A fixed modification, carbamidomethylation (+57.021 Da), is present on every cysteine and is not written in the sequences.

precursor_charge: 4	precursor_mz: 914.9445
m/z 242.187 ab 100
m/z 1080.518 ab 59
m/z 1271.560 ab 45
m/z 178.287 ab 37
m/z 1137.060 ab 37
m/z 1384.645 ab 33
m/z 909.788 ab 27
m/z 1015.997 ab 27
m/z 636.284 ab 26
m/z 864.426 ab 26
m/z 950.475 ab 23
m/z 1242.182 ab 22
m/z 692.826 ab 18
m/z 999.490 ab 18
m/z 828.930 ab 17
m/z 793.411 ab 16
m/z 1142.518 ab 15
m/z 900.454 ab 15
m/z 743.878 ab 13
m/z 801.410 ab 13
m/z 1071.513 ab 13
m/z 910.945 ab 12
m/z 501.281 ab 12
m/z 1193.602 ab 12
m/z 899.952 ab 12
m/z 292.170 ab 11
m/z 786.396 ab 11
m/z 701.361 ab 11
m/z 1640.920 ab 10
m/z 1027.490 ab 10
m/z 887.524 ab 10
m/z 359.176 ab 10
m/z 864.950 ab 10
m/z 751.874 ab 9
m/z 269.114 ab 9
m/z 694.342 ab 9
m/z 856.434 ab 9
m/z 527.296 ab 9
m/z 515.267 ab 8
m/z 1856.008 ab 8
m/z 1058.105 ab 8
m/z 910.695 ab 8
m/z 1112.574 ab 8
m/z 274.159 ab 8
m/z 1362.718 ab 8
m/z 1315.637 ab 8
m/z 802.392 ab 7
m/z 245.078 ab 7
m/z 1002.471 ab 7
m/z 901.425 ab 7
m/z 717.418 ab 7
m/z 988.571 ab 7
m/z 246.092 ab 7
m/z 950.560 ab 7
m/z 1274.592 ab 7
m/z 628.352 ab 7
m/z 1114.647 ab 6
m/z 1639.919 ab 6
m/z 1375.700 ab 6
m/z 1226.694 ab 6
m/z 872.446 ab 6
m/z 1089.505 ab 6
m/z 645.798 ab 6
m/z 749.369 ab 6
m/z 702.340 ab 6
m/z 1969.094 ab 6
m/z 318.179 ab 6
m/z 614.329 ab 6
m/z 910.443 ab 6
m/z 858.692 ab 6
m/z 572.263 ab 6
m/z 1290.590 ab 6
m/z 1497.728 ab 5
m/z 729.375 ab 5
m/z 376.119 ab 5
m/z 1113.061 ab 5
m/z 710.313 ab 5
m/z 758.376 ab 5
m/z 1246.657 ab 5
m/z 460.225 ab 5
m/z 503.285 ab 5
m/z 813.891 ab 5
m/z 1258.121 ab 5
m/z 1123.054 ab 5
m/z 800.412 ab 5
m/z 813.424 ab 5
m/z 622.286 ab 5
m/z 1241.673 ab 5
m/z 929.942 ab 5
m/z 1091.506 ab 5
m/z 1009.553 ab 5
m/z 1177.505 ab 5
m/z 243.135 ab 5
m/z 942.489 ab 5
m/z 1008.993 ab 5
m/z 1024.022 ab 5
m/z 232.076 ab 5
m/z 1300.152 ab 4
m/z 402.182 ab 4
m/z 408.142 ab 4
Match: RAEGISSYYDELIEMTSYWHLLGEGTHTVNGK (99%)
Calculated mass: 3655.7253 Da | Error: +6.4 ppm | Bonds covered: 18 of 31 | Protein match: Ribonucleoside-diphosphate reductase 1 subunit beta (nrdB, P69925) | Measured neutral mass: 3655.749 Da
Annotation: int. EL 243.14; int. DE 245.08; y(3) 318.18; int. YDE 408.14; b(5) 527.30; b(6) 614.33; b(11)++ 636.28; b(12)++ 692.83; b(7) 701.36; b(13)++ 749.37; y(20)+++ 758.38; y(8) 813.42; b(14)++ 813.89; y(15)++ 856.43; b(8) 864.43; y(16)++ 899.95; y(16)++ isotope 900.45; precursor-H2O++++ 910.44; precursor-NH3++++ 910.70; precursor-NH3++++ isotope 910.95; b(16)++ 929.94; y(17)++ 950.48; y(10) 999.49; y(18)++ 1016.00; b(9) 1027.49; y(19)-H2O++ 1071.51; y(19)++ 1080.52; y(11) 1112.57; y(20)++ 1137.06; b(10) 1142.52; y(21)++ 1193.60; y(22)++ 1258.12; b(11) 1271.56; y(23)++ 1315.64; y(13) 1362.72; b(12) 1384.65; b(13) 1497.73

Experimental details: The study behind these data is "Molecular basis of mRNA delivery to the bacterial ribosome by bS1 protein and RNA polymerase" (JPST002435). The sample under study is from Escherichia coli. The sample was digested using trypsin. Peptides were fragmented with HCD and the spectra were recorded on Orbitrap Fusion Lumos.